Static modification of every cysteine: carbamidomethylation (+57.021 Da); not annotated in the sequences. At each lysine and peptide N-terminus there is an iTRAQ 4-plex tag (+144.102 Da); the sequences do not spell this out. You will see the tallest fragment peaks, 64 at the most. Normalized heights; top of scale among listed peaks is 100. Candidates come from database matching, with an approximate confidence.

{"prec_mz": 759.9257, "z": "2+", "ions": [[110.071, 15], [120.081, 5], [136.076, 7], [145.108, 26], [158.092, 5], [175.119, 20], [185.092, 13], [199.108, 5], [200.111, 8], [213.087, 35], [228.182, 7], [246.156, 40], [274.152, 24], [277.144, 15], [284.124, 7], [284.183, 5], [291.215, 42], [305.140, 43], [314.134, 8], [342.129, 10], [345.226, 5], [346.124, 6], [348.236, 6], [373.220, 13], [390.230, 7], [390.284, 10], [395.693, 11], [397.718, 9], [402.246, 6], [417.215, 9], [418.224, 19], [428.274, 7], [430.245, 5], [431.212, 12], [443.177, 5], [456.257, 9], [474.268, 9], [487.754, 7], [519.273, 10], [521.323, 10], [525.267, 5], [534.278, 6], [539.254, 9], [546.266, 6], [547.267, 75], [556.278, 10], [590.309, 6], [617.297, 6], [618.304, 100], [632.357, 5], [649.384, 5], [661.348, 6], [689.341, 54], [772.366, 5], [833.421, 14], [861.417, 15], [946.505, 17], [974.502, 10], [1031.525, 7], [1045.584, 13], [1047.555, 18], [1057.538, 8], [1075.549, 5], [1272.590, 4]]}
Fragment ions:
- 291.215: y1
- 390.284: y2
- 521.323: y3
- 649.384: y4
- 1045.584: y8
- 274.152: b1
- 373.220: b2
- 474.268: b3
- 632.357: y4-NH3
- 456.257: b3-H2O
- 246.156: a1
- 345.226: a2
- 145.108: cleaved tag
Peptide call: EVTPEGLQMVK (prob. 0.99)
Mods: only the fixed ones
Mass error: +0.1 ppm
Explained intensity: 23%
Cleavages seen: 7 of 10
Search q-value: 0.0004
Neutral mass: 1517.837 Da
Order taken from the database: P4-L7

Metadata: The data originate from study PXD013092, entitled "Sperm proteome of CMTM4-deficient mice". Material from Mus musculus was analysed. Sample details: material: sperm; itraq mix: Cmtm4 knockout and wild type. enzyme=trypsin. Instrument used: Q Exactive.